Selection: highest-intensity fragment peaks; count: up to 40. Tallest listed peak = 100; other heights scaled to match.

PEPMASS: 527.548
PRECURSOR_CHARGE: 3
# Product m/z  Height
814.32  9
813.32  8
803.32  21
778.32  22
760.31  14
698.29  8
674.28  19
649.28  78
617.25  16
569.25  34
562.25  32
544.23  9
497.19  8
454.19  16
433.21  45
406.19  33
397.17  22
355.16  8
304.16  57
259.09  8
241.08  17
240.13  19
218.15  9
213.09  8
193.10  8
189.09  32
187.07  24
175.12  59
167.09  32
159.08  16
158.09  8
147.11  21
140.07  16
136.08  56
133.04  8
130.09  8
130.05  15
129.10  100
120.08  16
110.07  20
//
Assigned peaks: 175.12 (y1), 304.16 (y2), 433.21 (y3), 562.25 (y4), 649.28 (y5), 778.32 (y6), 397.17 (b3), 454.19 (b4), 617.25 (b5), 674.28 (b6), 803.32 (b7), 158.09 (y1-NH3), 544.23 (y4-H2O), 760.31 (y6-H2O), 159.08 (int(GE-CO)), 187.07 (int(GE)), 241.08 (int(EE-H2O)), 259.09 (int(EE)), 110.07 (imm H), 136.08 (imm Y)
Hits:
  (+57.02)-MAHGYGEESEEER: fair
  MAH(+57.02)GYGEESEEER: speculative

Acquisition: Sample origin: Homo sapiens. The sample: material: cerebrospinal fluid. Peptides were produced with trypsin as the protease. Recorded on Q Exactive. Peaks come from MaxQuant's processed lists, in which most multiply charged fragments are given as 1+.